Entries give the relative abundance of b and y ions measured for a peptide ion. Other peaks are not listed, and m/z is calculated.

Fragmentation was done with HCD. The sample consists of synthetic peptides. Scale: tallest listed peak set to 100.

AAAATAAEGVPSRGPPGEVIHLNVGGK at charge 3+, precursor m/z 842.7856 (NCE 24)
143.081 ... 7% b2, 147.113 ... 1% y1, 214.119 ... 23% b3
261.156 ... 2% y3, 285.156 ... 13% b4, 360.224 ... 1% y4
362.709 ... 1% y7++, 386.203 ... 18% b5, 419.251 ... 1% y8++
457.241 ... 18% b6, 468.785 ... 1% y9++, 474.267 ... 4% y5
528.278 ... 13% b7, 587.351 ... 3% y6, 605.812 ... 1% b14++
654.339 ... 1% b15++, 657.320 ... 10% b8, 658.870 ... 3% y13++
687.380 ... 1% y14++, 714.342 ... 7% b9, 724.410 ... 5% y7
765.431 ... 1% y15++, 795.897 ... 1% b18++, 813.410 ... 14% b10
845.431 ... 1% b19++, 857.473 ... 100% y17++, 907.008 ... 14% y18++
935.518 ... 77% y19++, 970.503 ... 1% b21++, 1000.040 ... 52% y20++
1027.045 ... 4% b22++, 1035.558 ... 74% y21++, 1065.605 ... 1% y10
1071.077 ... 52% y22++, 1121.601 ... 43% y23++, 1133.601 ... 1% b24++
1153.596 ... 2% b13, 1157.119 ... 9% y24++, 1190.622 ... 1% b26++
1192.638 ... 5% y25++, 1210.617 ... 1% b14, 1219.679 ... 2% y12
1316.732 ... 1% y13, 1373.754 ... 2% y14, 1713.939 ... 1% y17

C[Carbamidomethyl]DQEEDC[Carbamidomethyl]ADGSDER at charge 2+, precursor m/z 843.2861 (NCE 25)
175.119 ... 12% y1, 276.065 ... 55% b2, 304.162 ... 37% y2
404.123 ... 44% b3, 419.188 ... 19% y3, 533.166 ... 50% b4
563.242 ... 82% y5, 662.209 ... 40% b5, 678.269 ... 43% y6
705.757 ... 17% y12++, 749.306 ... 53% y7, 777.236 ... 23% b6
909.337 ... 63% y8, 1024.364 ... 100% y9, 1153.406 ... 82% y10
1282.449 ... 57% y11

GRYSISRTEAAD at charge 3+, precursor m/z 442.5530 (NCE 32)
134.045 ... 54% y1, 205.082 ... 8% y2, 214.130 ... 5% b2
410.725 ... 6% b7++, 461.249 ... 10% b8++, 525.770 ... 100% b9++
561.289 ... 50% b10++, 596.807 ... 22% b11++

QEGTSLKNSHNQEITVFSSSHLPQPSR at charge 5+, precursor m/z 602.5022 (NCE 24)
175.119 ... 4% y1, 258.108 ... 5% b2, 292.661 ... 7% y5++
359.204 ... 10% y3, 365.856 ... 2% y10+++, 414.879 ... 20% y11+++
417.733 ... 3% y7++, 447.902 ... 5% y12+++, 461.249 ... 4% y8++
485.227 ... 11% b13+++, 487.262 ... 3% y4, 504.765 ... 13% y9++
522.922 ... 6% b14+++, 548.281 ... 54% y10++, 584.315 ... 54% y5
598.786 ... 30% b11++, 621.815 ... 100% y11++, 671.349 ... 29% y12++
697.399 ... 7% y6, 721.873 ... 34% y13++, 727.337 ... 16% b13++
783.879 ... 7% b14++, 834.403 ... 10% b15++

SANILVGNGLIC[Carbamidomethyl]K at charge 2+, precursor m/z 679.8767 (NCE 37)
147.113 ... 17% y1, 159.076 ... 42% b2, 273.119 ... 100% b3
307.143 ... 93% y2, 386.203 ... 44% b4, 420.228 ... 48% y3
499.287 ... 5% b5, 533.312 ... 7% y4, 590.333 ... 20% y5
704.376 ... 12% y6, 761.397 ... 69% y7, 860.466 ... 53% y8
973.550 ... 37% y9

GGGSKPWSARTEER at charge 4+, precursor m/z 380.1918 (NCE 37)
115.050 ... 15% b2, 172.072 ... 1% b3, 175.119 ... 24% y1
259.104 ... 1% b4, 304.162 ... 30% y2, 345.680 ... 1% y5++
377.856 ... 5% y9+++, 381.199 ... 6% y6++, 387.199 ... 1% b5
414.704 ... 1% b9++, 420.555 ... 1% y10+++, 424.715 ... 28% y7++
433.204 ... 2% y3, 468.572 ... 1% y12+++, 517.754 ... 24% y8++
534.252 ... 9% y4, 543.278 ... 1% b11++, 566.281 ... 100% y9++
630.328 ... 3% y10++, 673.844 ... 1% y11++, 702.355 ... 1% y12++
761.390 ... 1% y6, 828.400 ... 8% b9, 848.422 ... 1% y7
1034.501 ... 1% y8

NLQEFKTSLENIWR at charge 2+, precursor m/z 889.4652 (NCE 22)
175.119 ... 25% y1, 228.134 ... 11% b2, 356.193 ... 15% b3
361.198 ... 32% y2, 485.235 ... 73% b4, 588.325 ... 43% y4
632.304 ... 43% b5, 711.872 ... 9% y11++, 717.368 ... 14% y5
760.399 ... 27% b6, 775.902 ... 100% y12++, 830.452 ... 12% y6
832.444 ... 14% y13++, 861.446 ... 44% b7, 917.484 ... 47% y7
1018.532 ... 98% y8, 1146.627 ... 36% y9, 1190.605 ... 35% b10
1293.695 ... 50% y10, 1422.738 ... 10% y11

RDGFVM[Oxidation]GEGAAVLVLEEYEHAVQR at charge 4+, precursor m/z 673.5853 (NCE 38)
175.119 ... 39% y1, 303.178 ... 9% y2, 361.668 ... 17% b6++
402.246 ... 20% y3, 451.728 ... 20% y7++, 473.283 ... 36% y4
476.225 ... 46% b4, 483.211 ... 10% b9++, 518.729 ... 7% b10++
575.294 ... 100% b5, 576.309 ... 10% y15+++, 580.770 ... 9% y9++
610.342 ... 61% y5, 637.312 ... 47% y10++, 686.846 ... 9% y11++
722.329 ... 34% b6, 739.372 ... 25% y20+++, 739.385 ... 25% y6
743.388 ... 8% y12++, 779.350 ... 21% b7, 902.448 ... 42% y7
965.415 ... 18% b9, 1031.490 ... 40% y8, 1036.452 ... 8% b10
1107.489 ... 21% b11, 1160.533 ... 54% y9, 1273.617 ... 57% y10
1372.686 ... 29% y11, 1485.770 ... 8% y12

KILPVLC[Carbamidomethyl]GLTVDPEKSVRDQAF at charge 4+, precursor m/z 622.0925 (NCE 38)
166.086 ... 47% y1, 237.123 ... 5% y2, 242.186 ... 7% b2
332.741 ... 2% b6++, 355.270 ... 43% b3, 365.182 ... 3% y3
452.323 ... 22% b4, 475.756 ... 6% y8++, 540.278 ... 2% y9++
551.392 ... 100% b5, 588.804 ... 83% y10++, 636.310 ... 11% y5
646.318 ... 22% y11++, 664.476 ... 35% b6, 695.852 ... 8% y12++
735.378 ... 13% y6, 746.376 ... 34% y13++, 768.429 ... 4% b14++
802.918 ... 8% y14++, 822.410 ... 49% y7, 831.428 ... 26% y15++
881.528 ... 12% b8, 911.444 ... 10% y16++, 950.505 ... 32% y8
1079.548 ... 10% y9, 1176.601 ... 71% y10, 1291.628 ... 13% y11
1390.696 ... 2% y12

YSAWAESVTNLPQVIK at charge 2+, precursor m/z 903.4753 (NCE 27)
147.113 ... 25% y1, 260.197 ... 23% y2, 322.140 ... 21% b3
508.219 ... 16% b4, 579.256 ... 14% b5, 584.377 ... 100% y5
697.461 ... 14% y6, 708.299 ... 17% b6, 742.909 ... 11% y13++
811.504 ... 22% y7, 912.551 ... 65% y8, 1011.620 ... 22% y9
1098.652 ... 63% y10, 1222.574 ... 14% b11, 1227.694 ... 51% y11
1298.731 ... 58% y12

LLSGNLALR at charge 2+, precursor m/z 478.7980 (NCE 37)
175.119 ... 16% y1, 227.175 ... 10% b2, 288.203 ... 4% y2
314.207 ... 1% b3, 359.240 ... 8% y3, 472.324 ... 5% y4
485.272 ... 1% b5, 586.367 ... 4% y5, 643.389 ... 14% y6
669.393 ... 1% b7, 730.421 ... 100% y7, 843.505 ... 14% y8

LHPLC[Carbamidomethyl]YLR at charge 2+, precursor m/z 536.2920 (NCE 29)
175.119 ... 2% y1, 251.150 ... 58% b2, 288.203 ... 1% y2
348.203 ... 1% b3, 411.221 ... 7% y6++, 451.266 ... 1% y3
479.750 ... 6% y7++, 611.297 ... 3% y4, 724.381 ... 3% y5
821.434 ... 100% y6, 958.493 ... 1% y7

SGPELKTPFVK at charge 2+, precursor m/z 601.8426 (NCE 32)
145.061 ... 5% b2, 147.113 ... 57% y1, 242.114 ... 10% b3
246.181 ... 29% y2, 357.195 ... 1% b7++, 371.156 ... 22% b4
393.250 ... 6% y3, 405.721 ... 7% b8++, 416.768 ... 2% y7++
479.256 ... 2% b9++, 481.289 ... 2% y8++, 484.240 ... 18% b5
490.302 ... 40% y4, 528.790 ... 2% b10++, 529.816 ... 100% y9++
558.327 ... 38% y10++, 591.350 ... 29% y5, 612.335 ... 5% b6
713.383 ... 23% b7, 719.445 ... 37% y6, 810.436 ... 1% b8
832.529 ... 33% y7, 957.504 ... 27% b9, 961.572 ... 13% y8
1056.572 ... 13% b10, 1058.625 ... 5% y9